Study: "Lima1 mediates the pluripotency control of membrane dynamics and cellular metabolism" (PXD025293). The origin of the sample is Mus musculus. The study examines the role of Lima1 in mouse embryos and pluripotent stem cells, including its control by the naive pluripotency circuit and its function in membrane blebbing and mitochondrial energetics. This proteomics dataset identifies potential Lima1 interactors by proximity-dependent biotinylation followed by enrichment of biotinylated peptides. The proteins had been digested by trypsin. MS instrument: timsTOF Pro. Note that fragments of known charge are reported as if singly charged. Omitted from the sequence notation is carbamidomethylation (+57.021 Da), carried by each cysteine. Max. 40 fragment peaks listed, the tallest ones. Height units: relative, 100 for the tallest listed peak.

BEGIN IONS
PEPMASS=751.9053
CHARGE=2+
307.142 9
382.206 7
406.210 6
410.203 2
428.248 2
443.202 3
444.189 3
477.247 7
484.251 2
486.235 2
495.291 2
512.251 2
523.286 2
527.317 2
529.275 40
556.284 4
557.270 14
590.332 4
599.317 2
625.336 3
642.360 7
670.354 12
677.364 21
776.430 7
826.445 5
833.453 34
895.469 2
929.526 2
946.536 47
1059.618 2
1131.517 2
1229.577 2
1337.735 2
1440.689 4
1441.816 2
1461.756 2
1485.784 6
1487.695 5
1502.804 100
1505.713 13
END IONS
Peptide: FGAN[Ammonia-loss]AILGVSLAVCK
Confidence: 70%
Alternative assignments: something unlisted 30%
Fragment matches: precursor = 1502.804 | y9 = 946.536 | a6 = 529.275 | y8 = 833.453 | y6 = 677.364 | b6 = 557.270 | b7 = 670.354 | y2 = 307.142 | a7 = 642.360 | y7 = 776.430 | y4 = 477.247 | y3 = 406.210 | b9 = 826.445 | y5 = 590.332 | b5 = 444.189 | y10 = 1059.618 | b10-H2O = 895.469